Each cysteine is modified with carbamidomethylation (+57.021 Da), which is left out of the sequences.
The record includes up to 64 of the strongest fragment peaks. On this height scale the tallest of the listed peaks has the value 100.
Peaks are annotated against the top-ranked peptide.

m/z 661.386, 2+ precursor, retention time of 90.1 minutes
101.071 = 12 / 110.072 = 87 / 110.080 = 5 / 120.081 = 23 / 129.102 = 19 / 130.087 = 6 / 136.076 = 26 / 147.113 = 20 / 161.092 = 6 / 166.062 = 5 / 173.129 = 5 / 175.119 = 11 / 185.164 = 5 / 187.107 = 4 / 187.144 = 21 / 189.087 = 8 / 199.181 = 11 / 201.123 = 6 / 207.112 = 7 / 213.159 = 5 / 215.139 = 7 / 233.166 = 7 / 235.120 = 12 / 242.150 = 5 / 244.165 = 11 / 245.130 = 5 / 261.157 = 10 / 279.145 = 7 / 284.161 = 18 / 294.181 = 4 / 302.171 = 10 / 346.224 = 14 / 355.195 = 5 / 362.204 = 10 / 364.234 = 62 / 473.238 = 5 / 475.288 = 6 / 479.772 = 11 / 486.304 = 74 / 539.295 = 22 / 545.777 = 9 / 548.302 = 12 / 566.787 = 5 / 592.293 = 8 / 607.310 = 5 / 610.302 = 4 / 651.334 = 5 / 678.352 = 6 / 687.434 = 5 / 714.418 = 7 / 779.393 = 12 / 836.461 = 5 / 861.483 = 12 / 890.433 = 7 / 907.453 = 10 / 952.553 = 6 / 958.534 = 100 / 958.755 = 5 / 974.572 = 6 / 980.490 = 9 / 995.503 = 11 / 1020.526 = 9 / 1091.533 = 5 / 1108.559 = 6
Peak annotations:
immonium H 110.07
immonium F 120.08
y1 175.12
int(LT-CO) 187.14
a2 199.18
int(LT) 215.14
int(HP) 235.12
int(PF) 245.13
b3-H2O 346.22
b3 364.23
int(PFID) 473.24
y8²⁺ 479.77
y4 486.30
y9-H2O²⁺ 539.30
y9²⁺ 548.30
y6 714.42
b7 836.46
y7 861.48
y8 958.53
Sequence: LIHPFIDPLTR (confidence 0.99)
Mods: none
Formula: C63H100N16O15
Monoisotopic mass: 1320.7554 Da
Share of listed intensity explained: 58%
Observed mass: 1320.757 Da
Order taken from the database: I6-D7, P8-T10

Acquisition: The protease here was trypsin. The technique used to fragment the peptides was HCD.